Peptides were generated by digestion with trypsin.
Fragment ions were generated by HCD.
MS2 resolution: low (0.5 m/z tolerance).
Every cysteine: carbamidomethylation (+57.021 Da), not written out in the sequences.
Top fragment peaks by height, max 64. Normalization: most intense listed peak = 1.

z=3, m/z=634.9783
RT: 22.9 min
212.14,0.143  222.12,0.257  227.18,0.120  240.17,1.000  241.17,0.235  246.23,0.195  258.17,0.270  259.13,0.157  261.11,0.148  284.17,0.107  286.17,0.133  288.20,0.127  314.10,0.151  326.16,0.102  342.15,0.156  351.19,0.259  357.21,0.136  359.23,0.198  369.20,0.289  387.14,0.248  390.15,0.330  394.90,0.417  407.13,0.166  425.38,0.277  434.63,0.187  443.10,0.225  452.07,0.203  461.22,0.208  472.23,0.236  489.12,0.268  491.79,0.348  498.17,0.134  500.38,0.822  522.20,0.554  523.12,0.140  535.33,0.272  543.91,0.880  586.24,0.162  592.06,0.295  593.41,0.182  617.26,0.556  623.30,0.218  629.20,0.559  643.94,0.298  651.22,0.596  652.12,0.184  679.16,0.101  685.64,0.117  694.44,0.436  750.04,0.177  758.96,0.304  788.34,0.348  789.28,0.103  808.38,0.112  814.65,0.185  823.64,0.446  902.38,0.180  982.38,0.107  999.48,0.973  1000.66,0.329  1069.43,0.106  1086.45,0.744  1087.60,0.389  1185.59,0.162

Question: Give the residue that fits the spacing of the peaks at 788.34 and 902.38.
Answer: gap=114.04; residue=asparagine (N); residue mass=114.04

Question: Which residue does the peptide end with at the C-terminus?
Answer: Arginine, symbol R.

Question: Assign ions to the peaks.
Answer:
288.20 → y(2)
359.23 → y(3)
522.20 → y(4)
651.22 → y(5)
326.16 → y(5)^2+
788.34 → y(6)
394.90 → y(6)^2+
902.38 → y(7)
999.48 → y(8)
500.38 → y(8)^2+
1086.45 → y(9)
543.91 → y(9)^2+
1185.59 → y(10)
593.41 → y(10)^2+
643.94 → y(11)^2+
694.44 → y(12)^2+
758.96 → y(13)^2+
823.64 → y(14)^2+
592.06 → y(15)^3+
258.17 → b(2)
387.14 → b(3)
617.26 → b(5)
808.38 → b(14)^2+
342.15 → y(3)-17
982.38 → y(8)-17
1069.43 → y(9)-17
369.20 → b(3)-18
498.17 → b(4)-18
629.20 → prec-18^3+
523.12 → y(4) 13C
652.12 → y(5) 13C
789.28 → y(6) 13C
1000.66 → y(8) 13C
1087.60 → y(9) 13C

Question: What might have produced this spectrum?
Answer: EKEETTVSPNHEYALR 0.99

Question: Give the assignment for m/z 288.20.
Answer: That's y(2) at m/z 288.20, in other words the last 2 residues (LR), charge 1+.